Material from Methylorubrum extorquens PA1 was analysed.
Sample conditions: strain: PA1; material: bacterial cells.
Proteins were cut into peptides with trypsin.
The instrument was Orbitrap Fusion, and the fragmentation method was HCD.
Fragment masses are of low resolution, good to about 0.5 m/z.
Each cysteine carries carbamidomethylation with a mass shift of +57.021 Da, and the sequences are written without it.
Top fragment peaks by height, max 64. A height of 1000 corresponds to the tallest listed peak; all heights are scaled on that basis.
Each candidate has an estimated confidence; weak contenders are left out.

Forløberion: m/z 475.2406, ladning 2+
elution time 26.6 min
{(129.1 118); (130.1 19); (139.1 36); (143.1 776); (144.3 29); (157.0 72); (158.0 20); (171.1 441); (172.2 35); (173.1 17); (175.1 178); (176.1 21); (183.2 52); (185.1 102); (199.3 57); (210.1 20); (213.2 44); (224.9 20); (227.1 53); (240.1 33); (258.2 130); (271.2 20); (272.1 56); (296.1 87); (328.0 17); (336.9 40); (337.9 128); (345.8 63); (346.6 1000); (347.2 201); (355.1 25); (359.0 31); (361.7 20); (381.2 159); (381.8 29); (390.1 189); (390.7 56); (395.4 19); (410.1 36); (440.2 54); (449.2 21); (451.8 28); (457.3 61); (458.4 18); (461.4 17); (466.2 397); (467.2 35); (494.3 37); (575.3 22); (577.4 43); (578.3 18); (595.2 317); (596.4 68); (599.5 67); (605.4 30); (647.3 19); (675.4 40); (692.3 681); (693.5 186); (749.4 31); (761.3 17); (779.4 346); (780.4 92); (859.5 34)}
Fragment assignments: 175.1 is y1 +R, 595.2 is y4 +EQY, 692.3 is y5 +P, 346.6 is y5 2+, 779.4 is y6 +S, 390.1 is y6 2+, 171.1 is b2 +GL, 258.2 is b3 +S, 355.1 is b4 +P, 157.0 is y1-H2O, 449.2 is y3-NH3, 675.4 is y5-NH3, 337.9 is y5-H2O 2+, 381.2 is y6-H2O 2+, 240.1 is b3-H2O, 143.1 is a2, 596.4 is y4 iso1, 693.5 is y5 iso1, 780.4 is y6 iso1
Assignment: GLSPEQYR [99%]
Modifications: none; Chemical formula: C41H64N12O14; Precursor mass error: +0.2 ppm; Backbone bonds with an ion: 4 of 7; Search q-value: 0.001; Source protein: MucR family transcriptional regulator (BK022_13620, A0A1S1P548); Species: Methylorubrum extorquens; Order not fixed by the main ion series: G1-L2, E5-Y7